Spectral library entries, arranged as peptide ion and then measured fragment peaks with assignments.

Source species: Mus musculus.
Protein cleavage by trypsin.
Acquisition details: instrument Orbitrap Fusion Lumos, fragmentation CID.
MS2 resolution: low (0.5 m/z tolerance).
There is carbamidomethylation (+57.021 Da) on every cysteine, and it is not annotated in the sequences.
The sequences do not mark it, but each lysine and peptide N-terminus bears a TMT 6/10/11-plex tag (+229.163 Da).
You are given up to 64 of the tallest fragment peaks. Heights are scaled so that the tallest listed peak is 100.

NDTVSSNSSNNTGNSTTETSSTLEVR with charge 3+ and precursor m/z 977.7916
403.3 16.3 = y3+, 621.1 13.2, 659.4 30.7 = b4+,
704.5 15.5 = y6+, 726.0 21.4, 746.5 12.9 = b5+,
791.6 19.8 = y7+, 792.4 13.0, 802.9 13.5,
818.5 22.1, 848.8 12.9, 855.0 15.8 = b15++,
887.6 23.7, 892.5 26.3 = y8+, 893.7 16.4 = y8+ M+1,
905.7 30.9 = b16++, 906.6 12.8, 911.2 14.6,
913.4 13.7, 919.8 12.1, 923.5 24.1,
924.5 17.7, 928.8 27.7, 929.8 14.8,
933.3 14.2, 934.3 16.0, 937.2 17.7,
938.2 13.2, 939.1 13.9, 941.7 15.3,
944.4 12.2, 945.7 100.0, 947.1 31.2 = b17-H2O++,
948.0 27.2, 949.8 24.5 = y18++, 950.7 23.6,
954.8 13.3, 956.7 28.0, 957.7 14.2,
959.2 16.1, 960.0 48.5, 961.1 13.2,
966.0 33.7, 968.7 14.0, 1011.7 12.6 = b18-H2O++,
1021.5 17.3 = y9+, 1034.6 14.0 = b8+, 1070.9 12.4,
1105.7 18.2, 1122.6 22.8 = y10+, 1137.5 12.5,
1190.8 14.4, 1199.7 15.3 = b22-H2O++, 1223.7 20.0 = y11+,
1235.6 12.8 = b10+, 1247.6 14.9, 1256.3 59.5 = b23-H2O++,
1311.9 12.4, 1321.0 19.9, 1329.9 12.8 = b24++,
1349.7 12.4 = b11+, 1370.4 16.6, 1379.4 36.8 = b25++,
1424.7 15.6 = y13+
ID confidence: confident, 99%